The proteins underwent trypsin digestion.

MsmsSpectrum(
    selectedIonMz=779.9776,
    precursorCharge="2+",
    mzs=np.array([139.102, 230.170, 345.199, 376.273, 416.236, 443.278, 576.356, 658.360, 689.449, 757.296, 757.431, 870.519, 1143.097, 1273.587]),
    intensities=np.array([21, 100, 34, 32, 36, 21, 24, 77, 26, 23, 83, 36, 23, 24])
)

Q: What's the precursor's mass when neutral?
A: 1557.941 Da, which is the difference m/z − 1.00728 multiplied by 2.

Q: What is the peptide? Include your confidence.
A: [TMT6plex]-DAIEVLIAEK[TMT6plex] - 99%

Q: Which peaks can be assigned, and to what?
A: cleaved tag = 230.170 | b1 = 345.199 | y1 = 376.273 | b2 = 416.236 | y3 = 576.356 | b4 = 658.360 | y4 = 689.449 | b5 = 757.431 | b6 = 870.519

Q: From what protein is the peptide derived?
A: Aromatase (CYP19A1, P11511), residues 253 to 262.